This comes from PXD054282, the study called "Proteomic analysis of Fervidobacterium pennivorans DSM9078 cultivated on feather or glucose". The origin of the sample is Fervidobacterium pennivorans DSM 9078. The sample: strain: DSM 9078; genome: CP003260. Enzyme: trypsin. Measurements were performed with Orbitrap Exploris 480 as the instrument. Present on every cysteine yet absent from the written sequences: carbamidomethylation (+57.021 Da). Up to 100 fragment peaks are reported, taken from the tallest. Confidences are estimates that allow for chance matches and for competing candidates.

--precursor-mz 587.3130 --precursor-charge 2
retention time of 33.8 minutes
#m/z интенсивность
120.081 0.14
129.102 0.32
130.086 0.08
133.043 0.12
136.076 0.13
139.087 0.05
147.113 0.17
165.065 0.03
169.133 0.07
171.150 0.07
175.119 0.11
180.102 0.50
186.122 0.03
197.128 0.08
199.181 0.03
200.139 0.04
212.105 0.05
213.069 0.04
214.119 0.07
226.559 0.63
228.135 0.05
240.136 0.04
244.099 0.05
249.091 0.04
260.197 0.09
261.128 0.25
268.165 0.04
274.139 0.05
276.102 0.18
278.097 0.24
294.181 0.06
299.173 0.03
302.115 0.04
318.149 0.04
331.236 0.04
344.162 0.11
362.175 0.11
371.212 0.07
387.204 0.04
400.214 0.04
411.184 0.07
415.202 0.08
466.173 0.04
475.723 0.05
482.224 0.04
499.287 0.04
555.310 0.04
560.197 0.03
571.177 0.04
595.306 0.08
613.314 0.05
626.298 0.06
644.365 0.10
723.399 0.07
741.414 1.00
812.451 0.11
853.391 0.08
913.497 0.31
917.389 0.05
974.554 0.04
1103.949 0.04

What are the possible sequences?
LM(ox)TAPPSEALK
Chance of being right: 99%
Next best: nothing close

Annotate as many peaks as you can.
y7 at 741.414, y1-H2O at 129.102, y9 at 913.497, b2 at 261.128, y1 at 147.113, b3-H2O at 344.162, b3 at 362.175, y8 at 812.451, y6 at 644.365, y2 at 260.197, y1-NH3 at 130.086, internal-PPSEAL at 595.306, b2-CH4SO at 197.128, b4-H2O at 415.202, y7-H2O at 723.399, y7++ at 371.212, internal-PPSEA at 482.224, y3 at 331.236

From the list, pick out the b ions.
b2 and b3.